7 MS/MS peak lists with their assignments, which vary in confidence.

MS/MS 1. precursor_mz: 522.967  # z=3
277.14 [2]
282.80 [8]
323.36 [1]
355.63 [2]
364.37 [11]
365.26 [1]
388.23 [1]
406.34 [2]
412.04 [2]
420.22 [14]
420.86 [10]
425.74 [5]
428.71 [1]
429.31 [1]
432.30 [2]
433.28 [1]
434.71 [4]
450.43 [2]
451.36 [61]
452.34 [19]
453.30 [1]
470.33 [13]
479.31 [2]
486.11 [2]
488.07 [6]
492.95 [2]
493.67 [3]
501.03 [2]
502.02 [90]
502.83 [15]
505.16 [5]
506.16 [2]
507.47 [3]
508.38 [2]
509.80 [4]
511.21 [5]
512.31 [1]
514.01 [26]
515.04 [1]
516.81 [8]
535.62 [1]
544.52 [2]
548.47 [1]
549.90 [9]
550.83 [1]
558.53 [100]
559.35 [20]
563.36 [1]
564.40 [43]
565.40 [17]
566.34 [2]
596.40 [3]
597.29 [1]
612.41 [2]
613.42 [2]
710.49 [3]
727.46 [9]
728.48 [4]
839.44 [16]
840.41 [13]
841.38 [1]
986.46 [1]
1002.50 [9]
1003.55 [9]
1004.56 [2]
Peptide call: (tmtpro)-YQNEYIK(tmtpro) selected as M+1
Match confidence: 99%
Peaks accounted for:
451.36 y1
564.40 y2
282.80 y2²⁺
727.46 y3
364.37 y3²⁺
549.90 y6²⁺
596.40 b2
839.44 b4
1002.50 b5
502.02 b5²⁺
558.53 b6²⁺
516.81 parent-H2O³⁺
452.34 y1 isotope
565.40 y2 isotope
597.29 b2 isotope
728.48 y3 isotope

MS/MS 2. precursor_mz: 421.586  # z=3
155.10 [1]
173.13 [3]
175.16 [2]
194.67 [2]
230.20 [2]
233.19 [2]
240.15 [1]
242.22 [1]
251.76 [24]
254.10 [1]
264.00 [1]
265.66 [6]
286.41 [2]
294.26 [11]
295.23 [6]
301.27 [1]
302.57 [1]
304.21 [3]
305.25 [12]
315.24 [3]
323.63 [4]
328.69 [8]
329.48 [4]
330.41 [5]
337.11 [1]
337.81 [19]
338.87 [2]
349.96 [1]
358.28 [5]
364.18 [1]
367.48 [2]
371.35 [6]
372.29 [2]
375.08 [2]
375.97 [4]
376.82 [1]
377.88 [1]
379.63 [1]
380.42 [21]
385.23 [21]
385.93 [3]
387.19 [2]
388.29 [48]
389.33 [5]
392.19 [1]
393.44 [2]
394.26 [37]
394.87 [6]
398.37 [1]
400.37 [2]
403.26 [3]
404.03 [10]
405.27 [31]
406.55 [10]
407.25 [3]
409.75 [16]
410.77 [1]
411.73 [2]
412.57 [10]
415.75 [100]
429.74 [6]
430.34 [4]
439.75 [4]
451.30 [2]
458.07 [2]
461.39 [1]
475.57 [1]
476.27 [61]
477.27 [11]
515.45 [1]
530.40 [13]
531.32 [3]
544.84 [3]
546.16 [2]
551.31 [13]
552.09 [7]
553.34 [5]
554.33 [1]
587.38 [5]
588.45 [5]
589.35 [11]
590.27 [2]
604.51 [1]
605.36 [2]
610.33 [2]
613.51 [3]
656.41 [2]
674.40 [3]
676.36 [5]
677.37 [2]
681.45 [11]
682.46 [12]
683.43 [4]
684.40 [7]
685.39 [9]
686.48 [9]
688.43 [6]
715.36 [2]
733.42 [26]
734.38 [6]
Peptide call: K(tmtpro)PGSIATER
Match confidence: 95%
Peaks accounted for:
304.21 y2
405.27 y3
476.27 y4
589.35 y5
676.36 y6
733.42 y7
530.40 b2
587.38 b3
294.26 b3²⁺
674.40 b4
337.81 b4²⁺
394.26 b5²⁺
387.19 y3-H2O
385.23 b5-H2O²⁺
477.27 y4 isotope
531.32 b2 isotope
590.27 y5 isotope
677.37 y6 isotope
734.38 y7 isotope

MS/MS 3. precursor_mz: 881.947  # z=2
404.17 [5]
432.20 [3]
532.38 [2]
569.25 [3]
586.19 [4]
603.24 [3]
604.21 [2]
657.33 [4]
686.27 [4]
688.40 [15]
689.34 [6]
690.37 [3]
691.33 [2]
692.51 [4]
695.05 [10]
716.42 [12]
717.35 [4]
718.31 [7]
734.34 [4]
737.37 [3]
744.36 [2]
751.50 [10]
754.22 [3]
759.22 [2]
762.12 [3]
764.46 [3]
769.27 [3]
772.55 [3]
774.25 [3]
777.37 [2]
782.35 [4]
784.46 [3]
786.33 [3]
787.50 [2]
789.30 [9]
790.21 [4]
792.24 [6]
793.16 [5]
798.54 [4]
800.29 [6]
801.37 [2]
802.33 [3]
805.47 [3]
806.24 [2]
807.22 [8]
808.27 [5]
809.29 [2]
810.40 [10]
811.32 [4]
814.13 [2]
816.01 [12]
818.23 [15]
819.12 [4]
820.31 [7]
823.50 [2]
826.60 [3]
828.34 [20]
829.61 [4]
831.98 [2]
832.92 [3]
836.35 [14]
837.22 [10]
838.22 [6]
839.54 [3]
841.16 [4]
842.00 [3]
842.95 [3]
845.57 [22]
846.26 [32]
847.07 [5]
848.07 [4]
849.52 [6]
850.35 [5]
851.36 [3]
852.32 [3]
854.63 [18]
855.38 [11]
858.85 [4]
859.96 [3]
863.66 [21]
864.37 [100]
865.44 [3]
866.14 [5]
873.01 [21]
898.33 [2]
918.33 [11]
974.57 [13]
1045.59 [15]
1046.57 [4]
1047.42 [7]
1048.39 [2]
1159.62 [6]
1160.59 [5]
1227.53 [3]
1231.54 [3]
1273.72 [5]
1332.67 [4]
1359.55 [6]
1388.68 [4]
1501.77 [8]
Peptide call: (tmtpro)-VQALEEANNDLEN
Match confidence: 99%
Peaks accounted for:
604.21 y5
718.31 y6
789.30 y7
918.33 y8
1047.42 y9
1231.54 y11
1359.55 y12
532.38 b2
716.42 b4
845.57 b5
974.57 b6
1045.59 b7
1159.62 b8
1273.72 b9
1388.68 b10
1501.77 b11
828.34 b5-NH3
688.40 a4
873.01 parent-H2O²⁺
717.35 b4 isotope
790.21 y7 isotope
1046.57 b7 isotope
1048.39 y9 isotope

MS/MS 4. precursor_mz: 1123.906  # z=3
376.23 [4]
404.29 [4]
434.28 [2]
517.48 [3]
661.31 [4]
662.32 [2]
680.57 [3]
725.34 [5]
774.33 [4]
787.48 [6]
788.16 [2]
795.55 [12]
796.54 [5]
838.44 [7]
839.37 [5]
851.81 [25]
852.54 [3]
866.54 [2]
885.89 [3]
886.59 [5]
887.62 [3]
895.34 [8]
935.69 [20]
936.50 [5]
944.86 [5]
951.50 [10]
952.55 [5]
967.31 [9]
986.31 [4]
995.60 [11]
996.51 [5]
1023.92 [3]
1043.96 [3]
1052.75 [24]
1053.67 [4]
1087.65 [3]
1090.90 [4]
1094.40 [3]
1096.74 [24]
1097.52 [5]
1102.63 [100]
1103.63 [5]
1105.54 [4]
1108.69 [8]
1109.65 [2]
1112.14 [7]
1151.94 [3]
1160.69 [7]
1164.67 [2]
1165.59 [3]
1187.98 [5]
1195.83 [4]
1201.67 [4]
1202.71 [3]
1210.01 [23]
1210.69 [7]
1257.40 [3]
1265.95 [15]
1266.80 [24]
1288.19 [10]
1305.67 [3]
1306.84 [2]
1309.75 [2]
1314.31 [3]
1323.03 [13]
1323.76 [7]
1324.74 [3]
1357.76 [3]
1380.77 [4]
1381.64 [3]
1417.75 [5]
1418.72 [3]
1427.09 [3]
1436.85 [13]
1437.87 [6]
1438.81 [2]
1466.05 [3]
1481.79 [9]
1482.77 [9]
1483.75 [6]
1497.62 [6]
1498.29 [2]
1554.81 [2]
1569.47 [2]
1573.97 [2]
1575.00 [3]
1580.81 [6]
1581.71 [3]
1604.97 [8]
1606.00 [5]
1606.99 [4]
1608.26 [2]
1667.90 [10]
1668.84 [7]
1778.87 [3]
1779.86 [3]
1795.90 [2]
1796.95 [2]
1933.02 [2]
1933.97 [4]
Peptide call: (tmtpro)-VLYDAEISQIHQ(deam)SVTDTNVILSM(ox)DNSR
Match confidence: 70%
Alternative assignments: (tmtpro)-VLYDAEISQIHQSVTDTN(deam)VILSM(ox)DNSR - 10%
Positional isomers that this scan does not fully resolve.
Peaks accounted for for the leading candidate:
376.23 y3
725.34 y6
838.44 y7
951.50 y8
1164.67 y10
1380.77 y12
1481.79 y13
1580.81 y14
1667.90 y15
1933.97 y17
967.31 y17²⁺
1288.19 y23²⁺
404.29 b1
517.48 b2
680.57 b3
795.55 b4
866.54 b5
1108.69 b7
1195.83 b8
1323.76 b9
1436.85 b10
1573.97 b11
787.48 b11²⁺
851.81 b12²⁺
895.34 b13²⁺
1160.69 b18²⁺
1210.01 b19²⁺
1266.80 b20²⁺
1323.03 b21²⁺
1554.81 b25²⁺
1778.87 y16-H2O
995.60 b6 or b15²⁺
796.54 b4 isotope
839.37 y7 isotope
952.55 y8 isotope
1109.65 b7 isotope
1324.74 b9 isotope
1381.64 y12 isotope
1437.87 b10 isotope
1482.77 y13 isotope
1581.71 y14 isotope
1668.84 y15 isotope

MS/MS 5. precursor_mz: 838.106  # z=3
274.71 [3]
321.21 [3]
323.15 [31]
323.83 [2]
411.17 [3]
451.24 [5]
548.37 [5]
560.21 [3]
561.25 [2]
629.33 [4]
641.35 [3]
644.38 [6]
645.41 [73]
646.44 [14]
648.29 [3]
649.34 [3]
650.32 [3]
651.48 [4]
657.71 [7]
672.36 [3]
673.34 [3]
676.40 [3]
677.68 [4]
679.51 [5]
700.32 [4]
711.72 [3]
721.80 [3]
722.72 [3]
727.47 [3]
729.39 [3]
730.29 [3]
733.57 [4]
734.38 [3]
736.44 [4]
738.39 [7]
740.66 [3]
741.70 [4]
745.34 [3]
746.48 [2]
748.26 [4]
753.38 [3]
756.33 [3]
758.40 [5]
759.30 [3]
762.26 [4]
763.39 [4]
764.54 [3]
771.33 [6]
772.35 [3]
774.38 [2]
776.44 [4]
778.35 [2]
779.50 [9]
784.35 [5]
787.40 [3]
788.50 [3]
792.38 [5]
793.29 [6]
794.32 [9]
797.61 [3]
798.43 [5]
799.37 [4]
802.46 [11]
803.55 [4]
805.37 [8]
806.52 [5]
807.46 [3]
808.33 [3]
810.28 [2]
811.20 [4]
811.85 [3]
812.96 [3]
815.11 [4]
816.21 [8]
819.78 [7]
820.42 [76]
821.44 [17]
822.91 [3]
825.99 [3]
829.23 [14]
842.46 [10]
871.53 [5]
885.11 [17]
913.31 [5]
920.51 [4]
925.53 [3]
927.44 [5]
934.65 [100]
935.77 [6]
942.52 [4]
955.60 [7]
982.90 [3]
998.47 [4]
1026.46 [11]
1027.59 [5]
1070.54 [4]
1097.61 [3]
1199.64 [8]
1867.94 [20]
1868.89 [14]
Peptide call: LADSEIAAALDEPEVDEVPPK(tmtpro)
Match confidence: 99%
Peaks accounted for:
548.37 y2
274.71 y2²⁺
645.41 y3
323.15 y3²⁺
779.50 y11²⁺
871.53 y13²⁺
942.52 y15²⁺
629.33 b6
700.32 b7
842.46 b9
955.60 b10
1070.54 b11
1199.64 b12
820.42 b16²⁺
885.11 b17²⁺
1867.94 b18
934.65 b18²⁺
727.47 y4-NH3
753.38 b8-H2O
646.44 y3 isotope
1868.89 b18 isotope

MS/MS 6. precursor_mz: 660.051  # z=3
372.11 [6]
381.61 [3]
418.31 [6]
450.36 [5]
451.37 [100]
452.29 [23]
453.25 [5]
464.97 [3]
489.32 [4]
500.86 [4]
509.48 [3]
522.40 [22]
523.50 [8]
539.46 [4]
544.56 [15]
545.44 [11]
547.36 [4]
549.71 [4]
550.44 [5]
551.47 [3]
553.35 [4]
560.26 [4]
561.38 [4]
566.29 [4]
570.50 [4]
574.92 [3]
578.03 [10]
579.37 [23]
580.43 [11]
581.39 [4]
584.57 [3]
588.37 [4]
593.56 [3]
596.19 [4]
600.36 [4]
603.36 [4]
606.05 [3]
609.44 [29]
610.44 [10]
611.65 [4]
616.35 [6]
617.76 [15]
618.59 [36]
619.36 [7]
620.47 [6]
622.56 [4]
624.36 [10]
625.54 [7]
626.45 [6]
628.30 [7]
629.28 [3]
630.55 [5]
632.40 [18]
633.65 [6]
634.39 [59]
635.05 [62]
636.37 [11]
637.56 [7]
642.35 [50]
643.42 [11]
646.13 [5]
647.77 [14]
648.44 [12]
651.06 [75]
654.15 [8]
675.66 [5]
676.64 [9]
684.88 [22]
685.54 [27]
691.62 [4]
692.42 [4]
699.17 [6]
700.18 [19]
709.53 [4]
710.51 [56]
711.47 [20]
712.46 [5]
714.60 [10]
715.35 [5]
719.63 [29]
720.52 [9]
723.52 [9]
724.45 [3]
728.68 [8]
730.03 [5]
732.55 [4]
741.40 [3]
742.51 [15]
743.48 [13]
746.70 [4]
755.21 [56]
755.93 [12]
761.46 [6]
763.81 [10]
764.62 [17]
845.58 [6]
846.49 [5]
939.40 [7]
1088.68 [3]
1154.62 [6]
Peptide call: (tmtpro)-IAFSPYGNITSAK(tmtpro) selected as M+1
Match confidence: 99%
Peaks accounted for:
451.37 y1
522.40 y2
609.44 y3
710.51 y4
579.37 y8²⁺
418.31 b1
489.32 b2
636.37 b3
723.52 b4
1154.62 b8
578.03 b8²⁺
634.39 b9²⁺
684.88 b10²⁺
763.81 b12²⁺
719.63 b11-H2O²⁺
755.21 b12-H2O²⁺
452.29 y1 isotope
523.50 y2 isotope
610.44 y3 isotope
711.47 y4 isotope
724.45 b4 isotope

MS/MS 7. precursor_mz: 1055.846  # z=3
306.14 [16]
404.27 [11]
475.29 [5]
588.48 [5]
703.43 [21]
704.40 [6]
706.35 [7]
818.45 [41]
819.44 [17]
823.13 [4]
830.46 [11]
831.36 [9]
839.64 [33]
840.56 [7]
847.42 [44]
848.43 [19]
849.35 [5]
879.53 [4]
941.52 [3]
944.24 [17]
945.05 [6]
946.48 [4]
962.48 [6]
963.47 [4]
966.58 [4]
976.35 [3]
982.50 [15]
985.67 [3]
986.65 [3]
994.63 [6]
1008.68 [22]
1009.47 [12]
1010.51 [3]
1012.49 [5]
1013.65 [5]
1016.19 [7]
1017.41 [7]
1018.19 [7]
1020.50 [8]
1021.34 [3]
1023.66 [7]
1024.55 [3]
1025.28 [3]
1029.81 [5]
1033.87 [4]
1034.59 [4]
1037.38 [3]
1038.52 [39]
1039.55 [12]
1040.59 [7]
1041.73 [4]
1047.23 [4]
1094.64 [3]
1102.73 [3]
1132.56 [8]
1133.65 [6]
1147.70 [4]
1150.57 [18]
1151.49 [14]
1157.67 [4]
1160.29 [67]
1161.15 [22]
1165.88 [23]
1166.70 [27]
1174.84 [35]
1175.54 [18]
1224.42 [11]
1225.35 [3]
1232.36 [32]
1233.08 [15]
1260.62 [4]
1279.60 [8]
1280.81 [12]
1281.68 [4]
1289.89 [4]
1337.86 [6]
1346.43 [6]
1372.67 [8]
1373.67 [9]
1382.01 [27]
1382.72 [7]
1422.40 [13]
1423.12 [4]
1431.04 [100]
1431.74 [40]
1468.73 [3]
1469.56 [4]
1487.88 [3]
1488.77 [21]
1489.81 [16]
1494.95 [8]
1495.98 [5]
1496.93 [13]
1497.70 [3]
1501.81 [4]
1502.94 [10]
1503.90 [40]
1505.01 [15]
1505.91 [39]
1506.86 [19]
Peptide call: (tmtpro)-VALDDQGEQLDRIEEGMDQINADMR
Match confidence: 99%
Peaks accounted for:
306.14 y2
847.42 y7
962.48 y8
1150.57 y10
1279.60 y11
839.64 y14²⁺
1174.84 y20²⁺
1232.36 y21²⁺
1382.01 y24²⁺
404.27 b1
475.29 b2
588.48 b3
703.43 b4
818.45 b5
946.48 b6
1132.56 b8
1260.62 b9
1488.77 b11
823.13 b12²⁺
879.53 b13²⁺
944.24 b14²⁺
1102.73 b17²⁺
1160.29 b18²⁺
1224.42 b19²⁺
1431.04 b23²⁺
830.46 y14-H2O²⁺ or y7-NH3
1008.68 b15²⁺ or y17-H2O²⁺
1280.81 b20²⁺ or y22-H2O²⁺
1373.67 b10 or b22²⁺
704.40 b4 isotope
819.44 b5 isotope
848.43 y7 isotope
963.47 y8 isotope
1133.65 b8 isotope
1151.49 y10 isotope
1489.81 b11 isotope

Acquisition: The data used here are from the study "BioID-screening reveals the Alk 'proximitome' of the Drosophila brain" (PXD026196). Sample species: Drosophila melanogaster. The study maps proteins in proximity to the receptor tyrosine kinase Alk in the Drosophila larval brain by in vivo proximity labelling with BirA*, TurboID and miniTurbo fused to endogenous Alk via CRISPR/Cas9 knock-in. Biotinylated proteins were enriched on streptavidin and quantified by multiplexed TMTpro LC-MS/MS against control brains. The sample: material: larval brain; extract: streptavidin pull-down of biotinylated proteins. Proteins were subjected to digestion with trypsin. Recorded with CID fragmentation (instrument: Orbitrap Fusion Lumos). Expect fragment mass errors of up to 0.5 m/z.